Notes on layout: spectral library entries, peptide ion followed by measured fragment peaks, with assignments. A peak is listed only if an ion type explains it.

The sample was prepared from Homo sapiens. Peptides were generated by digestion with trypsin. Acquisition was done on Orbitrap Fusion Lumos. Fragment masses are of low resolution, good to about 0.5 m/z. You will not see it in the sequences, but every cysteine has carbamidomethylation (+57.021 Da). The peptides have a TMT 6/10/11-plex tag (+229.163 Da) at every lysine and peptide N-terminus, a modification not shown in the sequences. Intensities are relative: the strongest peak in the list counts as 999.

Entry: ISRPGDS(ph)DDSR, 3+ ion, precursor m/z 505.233
659.48 [29] <y5>
626.98 [736] <b9++>
621.72 [32] <b10-H3PO4++>
617.96 [30] <b9-H2O++>
578.20 [999] <b9-H3PO4++>
569.56 [118] <b8++ or b3-NH3>
520.51 [94] <b8-H3PO4++>
492.47 [41] <y4>
463.08 [95] <b7-H3PO4++>
428.51 [207] <b6++>
412.59 [22] <b2-H2O>
377.51 [50] <y3>
293.95 [38] <b3++>
262.26 [607] <y2>
245.33 [25] <y2-NH3>
Est. probability: 0.99

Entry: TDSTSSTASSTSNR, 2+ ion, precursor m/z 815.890
1456.67 [61] <b13>
1186.65 [30] <y12 13C>
1185.48 [456] <y12>
1168.67 [19] <y12-H2O 13C>
1167.49 [25] <y12-H2O>
1098.50 [76] <y11>
1067.47 [74] <b9>
998.53 [14] <y10 13C>
997.51 [55] <y10>
980.58 [102] <b8>
909.54 [34] <b7>
807.07 [999] <prec-H2O++>
651.21 [74] <y6>
564.21 [47] <y5>
477.20 [26] <y4>
446.22 [352] <b2>
331.32 [42] <b1>
Est. probability: 0.99

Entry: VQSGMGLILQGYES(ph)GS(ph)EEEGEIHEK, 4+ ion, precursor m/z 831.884
1256.65 [50] <b10>
1163.00 [34] <y18-H3PO4++>
1155.96 [161] <y17++>
1128.65 [187] <b9>
1035.36 [999] <y15++>
1015.48 [245] <b8>
985.93 [216] <y15-H3PO4++>
903.44 [214] <b7 13C>
902.55 [325] <b7>
860.28 [108] <y12++>
789.42 [179] <b6>
739.08 [218] <b12++>
733.35 [356] <y16+++>
700.61 [219] <y16-H3PO4+++>
657.32 [363] <b11++>
601.24 [41] <b4>
505.41 [30] <y2>
471.43 [142] <y6++>
457.32 [51] <b2>
451.67 [184] <b7++>
329.26 [21] <b1>
Est. probability: 0.95